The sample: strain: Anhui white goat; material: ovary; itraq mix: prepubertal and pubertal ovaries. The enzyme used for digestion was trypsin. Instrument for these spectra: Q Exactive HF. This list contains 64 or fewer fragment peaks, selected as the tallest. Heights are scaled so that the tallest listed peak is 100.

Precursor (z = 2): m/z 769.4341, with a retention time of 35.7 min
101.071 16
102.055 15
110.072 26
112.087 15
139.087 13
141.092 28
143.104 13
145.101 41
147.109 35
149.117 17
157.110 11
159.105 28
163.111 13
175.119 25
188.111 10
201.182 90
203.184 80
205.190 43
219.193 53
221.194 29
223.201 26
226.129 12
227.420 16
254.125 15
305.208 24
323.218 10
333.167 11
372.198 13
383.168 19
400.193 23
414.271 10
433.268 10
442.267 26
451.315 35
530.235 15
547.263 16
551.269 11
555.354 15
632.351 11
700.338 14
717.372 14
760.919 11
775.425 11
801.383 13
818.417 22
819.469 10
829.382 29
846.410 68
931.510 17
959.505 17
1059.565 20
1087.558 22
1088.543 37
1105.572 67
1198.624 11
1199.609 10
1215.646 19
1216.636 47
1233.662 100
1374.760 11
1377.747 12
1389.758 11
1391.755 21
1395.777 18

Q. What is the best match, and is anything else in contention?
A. RNEFLGELQK(+304.21)
Certainty: firm, 99%

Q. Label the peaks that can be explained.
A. 101.071 (Imm-Q); 102.055 (Imm-E); 112.087 (Imm-R-NH3); 254.125 (b2-NH3); 372.198 (a3); 383.168 (b3-NH3); 400.193 (b3); 451.315 (y1); 530.235 (b4-NH3); 547.263 (b4); 700.338 (b6-NH3); 717.372 (b6); 760.919 (p-NH3++); 818.417 (a7); 829.382 (b7-NH3); 846.410 (b7); 959.505 (b8); 1059.565 (a9); 1087.558 (b9)

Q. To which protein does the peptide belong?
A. Septin 11 (SEPTIN11, A0A8C2QRR2), residues 406 to 415 (shared; other genes: 1).

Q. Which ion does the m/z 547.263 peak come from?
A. The peak at m/z 547.263 is b4: the first 4 residues (RNEF), charge 1+.

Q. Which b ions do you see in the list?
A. b3, b4, b6, b7, b8 and b9.